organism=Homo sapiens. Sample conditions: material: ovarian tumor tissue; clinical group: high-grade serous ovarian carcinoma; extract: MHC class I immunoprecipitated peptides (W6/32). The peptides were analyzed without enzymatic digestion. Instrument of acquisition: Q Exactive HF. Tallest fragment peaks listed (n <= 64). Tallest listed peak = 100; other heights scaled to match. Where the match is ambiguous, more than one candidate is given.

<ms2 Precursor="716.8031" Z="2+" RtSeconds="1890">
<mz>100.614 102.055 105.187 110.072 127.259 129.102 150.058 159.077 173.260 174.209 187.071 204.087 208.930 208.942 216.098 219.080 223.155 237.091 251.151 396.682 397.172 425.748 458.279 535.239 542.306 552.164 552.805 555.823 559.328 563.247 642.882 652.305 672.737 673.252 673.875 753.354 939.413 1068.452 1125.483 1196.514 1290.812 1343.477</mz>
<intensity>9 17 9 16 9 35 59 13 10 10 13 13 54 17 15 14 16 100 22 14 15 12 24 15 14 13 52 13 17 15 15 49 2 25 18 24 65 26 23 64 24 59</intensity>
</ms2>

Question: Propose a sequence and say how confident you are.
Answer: HISQDATGEEGASM
Estimated probability: 99%
Close rivals: none in contention

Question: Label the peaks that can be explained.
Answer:
m/z 237.091: y2
m/z 939.413: b9
m/z 1196.514: b12
m/z 150.058: y1
m/z 652.305: b6
m/z 1068.452: b10
m/z 753.354: b7
m/z 1125.483: b11
m/z 251.151: b2
m/z 102.055: imm. E
m/z 223.155: a2
m/z 110.072: imm. H
m/z 563.247: b11^2+
m/z 216.098: internal SQ
m/z 396.682: b8-H2O^2+
m/z 219.080: y2-H2O
m/z 159.077: internal TG
m/z 187.071: internal DA

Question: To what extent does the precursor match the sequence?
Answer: Against the calculated m/z of 716.8041, the error is -1.4 ppm.

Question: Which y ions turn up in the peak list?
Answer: y1 and y2.

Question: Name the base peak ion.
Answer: The signal at m/z 237.091 corresponds to y2, namely the last 2 residues (SM), charge 1+.